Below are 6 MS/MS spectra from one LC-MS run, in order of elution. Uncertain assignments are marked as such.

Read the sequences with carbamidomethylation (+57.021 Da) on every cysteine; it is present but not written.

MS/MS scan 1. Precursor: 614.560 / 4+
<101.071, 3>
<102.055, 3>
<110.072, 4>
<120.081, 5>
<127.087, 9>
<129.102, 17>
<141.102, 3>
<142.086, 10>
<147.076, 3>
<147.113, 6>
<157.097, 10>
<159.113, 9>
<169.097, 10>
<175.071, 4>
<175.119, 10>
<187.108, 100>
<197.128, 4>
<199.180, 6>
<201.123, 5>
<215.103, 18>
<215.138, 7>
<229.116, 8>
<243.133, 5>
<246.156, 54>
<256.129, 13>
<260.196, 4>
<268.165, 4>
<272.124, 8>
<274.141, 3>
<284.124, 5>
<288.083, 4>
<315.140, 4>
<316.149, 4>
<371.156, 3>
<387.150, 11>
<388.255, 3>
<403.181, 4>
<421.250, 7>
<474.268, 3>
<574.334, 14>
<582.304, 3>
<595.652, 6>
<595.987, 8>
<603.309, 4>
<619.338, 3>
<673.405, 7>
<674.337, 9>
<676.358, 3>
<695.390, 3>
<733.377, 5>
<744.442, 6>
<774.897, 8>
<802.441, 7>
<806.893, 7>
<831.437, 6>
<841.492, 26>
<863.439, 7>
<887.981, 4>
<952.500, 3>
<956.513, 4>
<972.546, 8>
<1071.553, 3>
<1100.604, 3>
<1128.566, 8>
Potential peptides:
#1 DVSSVELLM[Oxidation]NNHQGIKAEIDAR (prob. 99%)
Modifications: oxidation on M9 | Measured neutral mass: 2454.211 Da
Ions assigned: {"a2": 187.108, "y2": 246.156, "b2": 215.103, "y1": 175.119, "internal-VE": 229.116, "y9": 972.546, "y14-CH4SO²⁺": 774.897, "y7": 802.441, "y15²⁺": 863.439, "internal-EL-CO": 215.138, "y14²⁺": 806.893, "y15-CH4SO²⁺": 831.437, "b3-H2O": 284.124, "internal-VE-CO": 201.123, "internal-EL": 243.133, "y13²⁺": 733.377, "internal-SS": 175.071, "y5": 603.309, "internal-SSVE": 403.181, "internal-SVE": 316.149, "imm(H)": 110.072, "y4": 474.268, "internal-SS-CO": 147.076, "y10": 1100.604, "y11²⁺": 619.338, "imm(Q)": 101.071, "b4-H2O": 371.156, "imm(E)": 102.055, "a3": 274.141, "y12²⁺": 676.358}

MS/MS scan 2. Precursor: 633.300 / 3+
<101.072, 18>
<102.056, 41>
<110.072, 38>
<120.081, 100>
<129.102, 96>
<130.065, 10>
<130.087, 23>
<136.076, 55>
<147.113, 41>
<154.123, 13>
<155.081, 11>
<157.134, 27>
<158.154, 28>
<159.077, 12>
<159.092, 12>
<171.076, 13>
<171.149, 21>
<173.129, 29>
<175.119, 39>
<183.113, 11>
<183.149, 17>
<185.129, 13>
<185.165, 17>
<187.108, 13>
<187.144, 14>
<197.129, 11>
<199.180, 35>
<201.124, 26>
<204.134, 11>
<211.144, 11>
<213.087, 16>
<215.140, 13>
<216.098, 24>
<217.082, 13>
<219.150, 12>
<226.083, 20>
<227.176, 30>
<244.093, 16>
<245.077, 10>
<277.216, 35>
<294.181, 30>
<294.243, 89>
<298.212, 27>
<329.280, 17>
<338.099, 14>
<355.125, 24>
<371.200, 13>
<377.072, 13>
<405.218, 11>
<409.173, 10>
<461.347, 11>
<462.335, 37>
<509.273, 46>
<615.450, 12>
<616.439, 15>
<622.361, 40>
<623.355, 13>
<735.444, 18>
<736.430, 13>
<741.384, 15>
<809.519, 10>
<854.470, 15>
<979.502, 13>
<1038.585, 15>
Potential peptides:
#1 ENEVSTSATDELLSQFK (prob. 90%)
Modifications: none | Measured neutral mass: 1896.878 Da
Ions assigned: {"imm(F)": 120.081, "y1-H2O": 129.102, "y4": 509.273, "a1": 102.056, "y1": 147.113, "y5": 622.361, "y2": 294.181, "b3-H2O": 355.125, "a2": 216.098, "y1-NH3": 130.087, "b2-H2O": 226.083, "imm(Q)": 101.072, "y6": 735.444, "b2": 244.093, "y8": 979.502, "y3-NH3": 405.218}

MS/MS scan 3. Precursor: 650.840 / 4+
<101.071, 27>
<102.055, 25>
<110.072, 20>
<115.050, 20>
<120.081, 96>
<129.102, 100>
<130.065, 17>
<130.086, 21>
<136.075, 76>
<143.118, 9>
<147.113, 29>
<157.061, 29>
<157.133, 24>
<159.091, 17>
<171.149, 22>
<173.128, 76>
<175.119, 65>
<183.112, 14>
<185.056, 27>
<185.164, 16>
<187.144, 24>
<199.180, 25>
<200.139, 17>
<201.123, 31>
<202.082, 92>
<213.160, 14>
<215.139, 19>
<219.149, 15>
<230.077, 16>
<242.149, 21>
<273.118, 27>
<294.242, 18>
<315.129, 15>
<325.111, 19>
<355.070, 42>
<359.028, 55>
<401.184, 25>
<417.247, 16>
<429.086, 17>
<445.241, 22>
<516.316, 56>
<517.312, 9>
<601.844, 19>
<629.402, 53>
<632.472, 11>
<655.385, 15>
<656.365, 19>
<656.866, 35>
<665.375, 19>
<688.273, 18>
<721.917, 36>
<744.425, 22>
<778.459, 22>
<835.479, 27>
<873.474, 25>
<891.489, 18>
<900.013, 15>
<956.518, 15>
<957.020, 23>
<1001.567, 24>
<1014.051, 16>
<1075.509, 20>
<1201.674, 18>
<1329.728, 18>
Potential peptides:
#1 SNASLTNN[Deamidated]QNLIQSLKEDLNKVR (prob. 35%)
#2 SNASLTNNQ[Deamidated]NLIQSLKEDLNKVR (prob. 35%)
#3 SNASLTN[Deamidated]NQNLIQSLKEDLNKVR (prob. 10%)
#4 something unlisted (prob. 20%)
Measured neutral mass: 2599.331 Da
Ions assigned under the best match: {"b2": 202.082, "y1": 175.119, "y4": 516.316, "y5": 629.402, "y12²⁺": 721.917, "y11-NH3²⁺": 656.866, "imm(Q)": 101.071, "b3": 273.118, "y14²⁺": 835.479, "b2-NH3": 185.056, "imm(E)": 102.055, "y7": 873.474, "y8": 1001.567, "y16²⁺": 957.020, "y6": 744.425, "y13²⁺": 778.459, "y11²⁺": 665.375, "y11-H2O²⁺": 656.365, "y11": 1329.728, "y10": 1201.674, "y17²⁺": 1014.051}

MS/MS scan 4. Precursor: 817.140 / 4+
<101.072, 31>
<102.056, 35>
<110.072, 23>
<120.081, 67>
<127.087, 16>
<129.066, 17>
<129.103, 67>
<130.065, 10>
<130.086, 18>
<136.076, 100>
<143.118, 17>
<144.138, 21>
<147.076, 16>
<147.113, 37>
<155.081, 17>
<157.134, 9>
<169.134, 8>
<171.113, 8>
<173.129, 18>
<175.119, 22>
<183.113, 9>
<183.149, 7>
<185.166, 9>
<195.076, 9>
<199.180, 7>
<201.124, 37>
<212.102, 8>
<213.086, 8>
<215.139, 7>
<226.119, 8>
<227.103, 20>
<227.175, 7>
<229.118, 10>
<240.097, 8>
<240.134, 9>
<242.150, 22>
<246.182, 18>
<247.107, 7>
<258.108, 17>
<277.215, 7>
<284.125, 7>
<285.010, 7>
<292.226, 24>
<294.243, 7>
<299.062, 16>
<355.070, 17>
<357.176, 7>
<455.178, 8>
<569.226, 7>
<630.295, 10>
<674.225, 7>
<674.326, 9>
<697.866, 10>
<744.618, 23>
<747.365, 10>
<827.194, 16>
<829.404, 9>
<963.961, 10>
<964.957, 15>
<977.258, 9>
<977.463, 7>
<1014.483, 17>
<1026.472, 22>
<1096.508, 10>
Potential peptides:
#1 SSGPEFLQEVYTAVTYHNKSPDFYEEVK picked at isotope +1 (prob. 60%)
#2 something unlisted (prob. 40%)
Measured neutral mass: 3264.531 Da (M+1 peak)
Ions assigned: {"imm(Y)": 136.076, "y1-H2O": 129.103, "imm(F)": 120.081, "y1": 147.113, "imm(E)": 102.056, "imm(Q)": 101.072, "imm(H)": 110.072, "y8": 1026.472, "y1-NH3": 130.086, "y2": 246.182, "y17²⁺": 1014.483, "a2": 147.076, "y16²⁺": 963.961, "internal-GPE": 284.125, "internal-FYEE": 569.226, "internal-QEV": 357.176}

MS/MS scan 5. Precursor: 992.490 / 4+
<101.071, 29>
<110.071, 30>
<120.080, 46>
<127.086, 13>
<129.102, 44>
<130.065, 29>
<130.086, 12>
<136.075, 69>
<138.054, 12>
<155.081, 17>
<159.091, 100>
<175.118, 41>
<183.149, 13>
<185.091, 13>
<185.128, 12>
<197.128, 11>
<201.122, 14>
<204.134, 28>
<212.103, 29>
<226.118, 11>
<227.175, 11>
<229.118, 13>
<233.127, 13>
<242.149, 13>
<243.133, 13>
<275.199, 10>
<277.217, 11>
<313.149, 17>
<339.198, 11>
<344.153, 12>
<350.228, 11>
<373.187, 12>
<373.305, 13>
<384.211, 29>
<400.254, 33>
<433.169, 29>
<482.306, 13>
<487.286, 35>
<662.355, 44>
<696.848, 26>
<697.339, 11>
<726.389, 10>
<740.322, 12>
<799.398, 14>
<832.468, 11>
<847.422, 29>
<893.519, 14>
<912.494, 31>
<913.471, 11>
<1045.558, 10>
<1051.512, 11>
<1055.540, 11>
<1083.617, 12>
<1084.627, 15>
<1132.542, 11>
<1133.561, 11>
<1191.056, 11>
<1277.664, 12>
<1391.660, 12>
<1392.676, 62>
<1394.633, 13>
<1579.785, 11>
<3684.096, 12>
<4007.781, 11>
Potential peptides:
#1 VFSVGTHAITTYNPNTLEVTNQWPYGDICSISPVGK picked at isotope +1 (prob. 35%)
#2 VFSVGTHAITTYNPNTLEVTN[Deamidated]QWPYGDICSISPVGK (prob. 10%)
#3 VFSVGTHAITTYNPNTLEVTNQ[Deamidated]WPYGDICSISPVGK (prob. 5%)
#4 something unlisted (prob. 50%)
Measured neutral mass: 3965.931 Da (M+1 peak)
Ions assigned under the best match: {"imm(W)": 159.091, "imm(Y)": 136.075, "y13": 1392.676, "imm(F)": 120.080, "y1-H2O": 129.102, "y5": 487.286, "y4": 400.254, "b9": 912.494, "imm(H)": 110.071, "internal-NP": 212.103, "y8": 847.422, "internal-PYGD": 433.169, "imm(Q)": 101.071, "y2": 204.134, "y13²⁺": 696.848, "internal-PNT": 313.149, "internal-VT": 201.122, "b8": 799.398, "internal-EV": 229.118, "internal-LE": 243.133, "internal-SP": 185.091, "internal-TNQ": 344.153, "b12": 1277.664, "internal-AI": 185.128, "y1-NH3": 130.086, "internal-PV": 197.128}

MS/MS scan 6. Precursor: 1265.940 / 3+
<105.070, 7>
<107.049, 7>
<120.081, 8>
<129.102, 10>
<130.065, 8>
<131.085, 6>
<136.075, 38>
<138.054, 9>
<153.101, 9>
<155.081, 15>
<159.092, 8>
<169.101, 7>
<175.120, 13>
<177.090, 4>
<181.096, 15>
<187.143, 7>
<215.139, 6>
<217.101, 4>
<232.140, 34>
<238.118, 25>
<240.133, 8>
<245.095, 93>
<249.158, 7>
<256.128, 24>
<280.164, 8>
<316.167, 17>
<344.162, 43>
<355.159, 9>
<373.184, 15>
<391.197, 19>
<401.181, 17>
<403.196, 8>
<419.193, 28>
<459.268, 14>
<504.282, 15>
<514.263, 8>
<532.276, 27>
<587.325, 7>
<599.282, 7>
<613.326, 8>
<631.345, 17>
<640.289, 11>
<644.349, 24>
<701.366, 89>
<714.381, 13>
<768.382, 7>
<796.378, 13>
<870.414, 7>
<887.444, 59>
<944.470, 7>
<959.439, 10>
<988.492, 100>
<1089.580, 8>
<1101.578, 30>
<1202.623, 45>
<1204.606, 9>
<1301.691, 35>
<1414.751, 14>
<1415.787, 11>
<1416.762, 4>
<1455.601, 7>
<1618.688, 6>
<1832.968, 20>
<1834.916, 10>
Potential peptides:
#1 Q[Deamidated]KDLGDGVYGFEYYPMVPGTYIVTITWGGQNIGR (prob. 60%)
#2 QKDLGDGVYGFEYYPMVPGTYIVTITWGGQNIGR picked at isotope +1 (prob. 25%)
Measured neutral mass: 3794.798 Da
Ions assigned under the best match: {"y9": 988.492, "y7": 701.366, "y8": 887.444, "y11": 1202.623, "imm(Y)": 136.075, "y12": 1301.691, "y2": 232.140, "y10": 1101.578, "internal-PGTY": 419.193, "internal-PGTYI": 532.276, "internal-PGT-H2O": 238.118, "y6": 644.349, "internal-PGT": 256.128, "y17": 1832.968, "internal-PGTYIV": 631.345, "internal-PG": 155.081, "y4": 459.268, "y1": 175.120, "b8-H2O": 796.378, "b6-H2O": 640.289, "b9-H2O": 959.439, "b3-H2O": 355.159, "b2-H2O": 240.133, "imm(F)": 120.081, "imm(W)": 159.092, "y5": 587.325, "internal-TI-CO": 187.143, "y8-NH3": 870.414, "b14-H2O": 1618.688, "internal-TI": 215.139}

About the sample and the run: The sample material stems from Homo sapiens. The study maps proteome changes in primary human peripheral blood mononuclear cells upon inflammatory stimulation and subsequent dexamethasone treatment. This dataset holds the nuclear protein fraction of untreated control cells from three donors, each split into four fractions and measured twice. Recorded for this sample: material: peripheral blood mononuclear cells; treatment: untreated control; extract: nuclear proteins; method: Q Exactive LC-MS/MS. Enzyme used for proteolysis: trypsin. The peptide ions were fragmented by HCD.